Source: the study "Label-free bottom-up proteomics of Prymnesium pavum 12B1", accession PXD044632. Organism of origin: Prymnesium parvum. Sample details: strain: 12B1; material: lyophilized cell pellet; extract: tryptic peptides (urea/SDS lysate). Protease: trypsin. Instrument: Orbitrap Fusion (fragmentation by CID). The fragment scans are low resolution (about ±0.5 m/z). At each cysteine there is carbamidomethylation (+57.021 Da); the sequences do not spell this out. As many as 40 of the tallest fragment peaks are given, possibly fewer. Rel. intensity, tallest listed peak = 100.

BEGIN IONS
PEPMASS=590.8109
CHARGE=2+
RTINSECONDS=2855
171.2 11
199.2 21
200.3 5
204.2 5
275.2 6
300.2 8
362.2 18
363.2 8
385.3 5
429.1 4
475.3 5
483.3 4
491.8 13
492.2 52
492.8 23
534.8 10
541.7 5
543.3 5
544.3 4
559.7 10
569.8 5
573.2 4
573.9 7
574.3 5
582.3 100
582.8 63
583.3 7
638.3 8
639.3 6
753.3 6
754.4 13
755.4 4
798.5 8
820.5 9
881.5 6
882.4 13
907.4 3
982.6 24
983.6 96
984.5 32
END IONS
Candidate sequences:
1. VVTQDYISAGK - 99%
Precursor mass error: -5.3 ppm; Share of listed intensity explained: 43%; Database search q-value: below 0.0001; Organism: Prymnesium parvum
Fragment matches: 204.2 y2; 275.2 y3; 362.2 y4; 475.3 y5; 638.3 y6; 753.3 y7; 881.5 y8; 982.6 y9; 492.2 y9^2; 199.2 b2; 300.2 b3; 543.3 b5; 171.2 a2; 582.3 p-H2O^2